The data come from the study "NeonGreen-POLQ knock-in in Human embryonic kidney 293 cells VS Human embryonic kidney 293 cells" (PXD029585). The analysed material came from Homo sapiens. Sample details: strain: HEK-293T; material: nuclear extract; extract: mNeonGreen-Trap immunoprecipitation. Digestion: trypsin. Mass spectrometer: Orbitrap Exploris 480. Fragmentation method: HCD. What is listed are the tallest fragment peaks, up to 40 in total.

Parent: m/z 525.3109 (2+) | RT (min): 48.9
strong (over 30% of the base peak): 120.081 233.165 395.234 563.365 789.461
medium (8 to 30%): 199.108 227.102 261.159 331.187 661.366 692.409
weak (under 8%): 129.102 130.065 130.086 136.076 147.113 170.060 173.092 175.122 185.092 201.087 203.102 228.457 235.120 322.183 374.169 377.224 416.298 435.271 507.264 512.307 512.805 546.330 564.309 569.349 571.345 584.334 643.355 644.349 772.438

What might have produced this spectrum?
{"FIPEFIRK": 0.99}

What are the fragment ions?
immonium F (120.081); y1-H2O (129.102); y1-NH3 (130.086); y1 (147.113); internal-PE-CO (199.108); internal-PE (227.102); a2 (233.165); b2 (261.159); internal-PEF (374.169); y6^2 (395.234); y3 (416.298); y4 (563.365); internal-PEFIR (643.355); y5 (692.409); y6-NH3 (772.438); y6 (789.461)

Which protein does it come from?
Dolichol-phosphate mannosyltransferase subunit 1 (DPM1, O60762), residues 127 to 134.

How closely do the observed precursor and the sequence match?
theoretical_mz=525.3108; error=+0.3 ppm.

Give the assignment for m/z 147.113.
The identity of the m/z 147.113 peak is y1: the last residue (K), charge 1+.